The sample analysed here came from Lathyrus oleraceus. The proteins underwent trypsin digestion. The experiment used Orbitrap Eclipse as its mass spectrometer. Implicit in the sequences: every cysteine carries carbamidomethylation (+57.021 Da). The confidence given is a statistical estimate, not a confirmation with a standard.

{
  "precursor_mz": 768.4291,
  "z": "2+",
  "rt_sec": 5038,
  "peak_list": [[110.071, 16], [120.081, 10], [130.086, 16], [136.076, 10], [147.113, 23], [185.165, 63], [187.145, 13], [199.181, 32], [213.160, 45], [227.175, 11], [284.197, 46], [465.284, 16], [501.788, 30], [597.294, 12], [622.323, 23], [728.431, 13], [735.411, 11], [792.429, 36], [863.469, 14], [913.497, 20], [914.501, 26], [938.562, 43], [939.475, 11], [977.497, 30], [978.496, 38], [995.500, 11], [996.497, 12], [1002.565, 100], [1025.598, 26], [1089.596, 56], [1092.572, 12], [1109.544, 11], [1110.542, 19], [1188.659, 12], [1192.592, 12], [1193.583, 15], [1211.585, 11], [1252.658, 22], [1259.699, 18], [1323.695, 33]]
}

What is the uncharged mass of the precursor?
Evaluating 2 × (m/z − 1.00728) gives 1534.844 Da.

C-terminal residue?
Lysine, K.

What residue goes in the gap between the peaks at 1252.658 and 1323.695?
Gap 71.037: alanine (A), residue mass 71.037.

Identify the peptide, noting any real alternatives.
VIAYSPLGLGM[+15.9949]LTGK [0.99]

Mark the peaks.
1002.565 [y10], 185.165 [a2], 1089.596 [y11], 284.197 [b3], 213.160 [b2], 938.562 [y10-CH4SO], 792.429 [y8], 1323.695 [y13], 501.788 [y10 2+], 1025.598 [y11-CH4SO], 622.323 [y6], 147.113 [y1], 1252.658 [y12], 1259.699 [y13-CH4SO], 130.086 [y1-NH3], 728.431 [y8-CH4SO], 1188.659 [y12-CH4SO], 735.411 [y7], 136.076 [imm. Y]

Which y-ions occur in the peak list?
y1, y6, y7, y8, y10, y11, y12 and y13.

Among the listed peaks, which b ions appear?
b2 and b3.

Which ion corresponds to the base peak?
m/z 1002.565 is labelled y10, which refers to the last 10 residues (PLGLGMLTGK), charge 1+.